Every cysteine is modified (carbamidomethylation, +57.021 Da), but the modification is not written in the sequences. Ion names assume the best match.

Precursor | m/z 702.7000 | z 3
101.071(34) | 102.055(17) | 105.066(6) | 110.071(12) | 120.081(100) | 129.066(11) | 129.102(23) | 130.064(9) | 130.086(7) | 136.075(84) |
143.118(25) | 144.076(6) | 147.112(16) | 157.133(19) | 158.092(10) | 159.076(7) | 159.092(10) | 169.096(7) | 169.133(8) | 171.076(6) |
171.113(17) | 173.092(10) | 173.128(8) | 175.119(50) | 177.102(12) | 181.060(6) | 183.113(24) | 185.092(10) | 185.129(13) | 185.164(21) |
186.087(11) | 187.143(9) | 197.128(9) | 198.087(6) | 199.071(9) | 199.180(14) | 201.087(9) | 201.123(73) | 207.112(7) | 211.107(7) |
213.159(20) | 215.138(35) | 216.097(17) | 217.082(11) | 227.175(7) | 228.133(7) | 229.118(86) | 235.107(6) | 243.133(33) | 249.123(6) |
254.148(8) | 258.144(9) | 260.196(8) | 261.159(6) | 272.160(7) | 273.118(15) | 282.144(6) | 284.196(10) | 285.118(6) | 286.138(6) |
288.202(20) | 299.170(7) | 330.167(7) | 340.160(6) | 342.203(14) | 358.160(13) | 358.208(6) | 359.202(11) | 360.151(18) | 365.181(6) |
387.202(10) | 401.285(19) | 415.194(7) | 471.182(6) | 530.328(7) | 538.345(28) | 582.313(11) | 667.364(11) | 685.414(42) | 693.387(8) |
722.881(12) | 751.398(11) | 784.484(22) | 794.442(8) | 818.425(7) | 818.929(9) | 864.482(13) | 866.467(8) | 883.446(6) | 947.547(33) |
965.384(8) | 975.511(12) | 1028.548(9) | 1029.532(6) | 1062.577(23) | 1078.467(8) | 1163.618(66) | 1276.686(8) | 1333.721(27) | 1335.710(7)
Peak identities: {"immonium F": 120.081, "b2": 229.118, "immonium Y": 136.075, "a2": 201.123, "y9": 1163.618, "y1": 175.119, "y5": 685.414, "int(LT)": 215.138, "immonium Q": 101.071, "int(LE)": 243.133, "y7": 947.547, "y4": 538.345, "y11": 1333.721, "int(GL-CO)": 143.118, "y8": 1062.577, "y6": 784.484, "y2": 288.202, "y3": 401.285, "int(SSQG)": 360.151, "int(GL)": 171.113, "immonium E": 102.055, "int(SQ)": 216.097, "int(SQG)": 273.118, "int(LL-CO)": 199.180, "b3": 342.203, "int(DLE)": 358.160, "y12-NH3^2+": 722.881, "immonium H": 110.071, "y9^2+": 582.313, "int(QG)": 186.087, "int(ES)": 217.082, "y11^2+": 667.364, "y1-NH3": 158.092, "int(ES-H2O)": 199.071, "y14^2+ isotope": 818.929, "int(LT-CO)": 187.143, "int(LT-H2O)": 197.128, "int(GLT-H2O)": 254.148, "b2-H2O": 211.107, "int(LL)": 227.175, "int(LES)": 330.167, "y14^2+": 818.425, "int(QGL)": 299.170, "int(GLT)": 272.160, "int(SQ-H2O)": 198.087}
Call: IDLESSQGLTDYVFHLLR (50%) / IDLESSQGITDYVFHLLR (50%)
The I/L forms fit the peaks equally well.

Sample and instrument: Proteins were digested with trypsin. The measurements used Q Exactive HF as the mass spectrometer and HCD for fragmentation.